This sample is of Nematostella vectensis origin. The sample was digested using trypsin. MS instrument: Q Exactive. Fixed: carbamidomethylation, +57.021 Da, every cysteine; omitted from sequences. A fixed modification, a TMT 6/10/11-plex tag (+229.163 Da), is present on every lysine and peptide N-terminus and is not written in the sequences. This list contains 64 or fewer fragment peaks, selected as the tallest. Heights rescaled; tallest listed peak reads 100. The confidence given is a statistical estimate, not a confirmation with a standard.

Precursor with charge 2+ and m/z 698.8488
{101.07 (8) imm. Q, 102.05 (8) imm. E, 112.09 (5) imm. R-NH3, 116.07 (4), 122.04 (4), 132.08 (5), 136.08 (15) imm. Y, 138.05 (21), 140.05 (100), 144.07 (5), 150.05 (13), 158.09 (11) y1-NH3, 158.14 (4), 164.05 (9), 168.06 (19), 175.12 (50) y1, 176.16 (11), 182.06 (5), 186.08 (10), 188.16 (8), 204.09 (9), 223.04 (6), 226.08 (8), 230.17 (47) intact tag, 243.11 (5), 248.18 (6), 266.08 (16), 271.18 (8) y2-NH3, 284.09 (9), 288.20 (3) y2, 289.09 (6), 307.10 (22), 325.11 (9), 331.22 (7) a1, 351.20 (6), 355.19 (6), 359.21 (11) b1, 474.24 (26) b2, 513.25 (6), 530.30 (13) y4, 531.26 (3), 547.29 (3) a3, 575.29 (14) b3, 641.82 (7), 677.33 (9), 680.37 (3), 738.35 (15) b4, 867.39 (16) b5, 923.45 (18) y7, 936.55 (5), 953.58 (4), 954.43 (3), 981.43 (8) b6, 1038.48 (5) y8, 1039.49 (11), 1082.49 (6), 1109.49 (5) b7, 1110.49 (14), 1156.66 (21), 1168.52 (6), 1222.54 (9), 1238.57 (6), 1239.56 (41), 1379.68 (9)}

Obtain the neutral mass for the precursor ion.
1395.683 Da, from (m/z − 1.00728) × 2.

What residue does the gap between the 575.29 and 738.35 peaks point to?
The distance between the peaks is 163.06, which fits the residue mass of tyrosine (Y), 163.06.

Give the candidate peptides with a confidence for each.
#1 EDTYENQIR | almost certain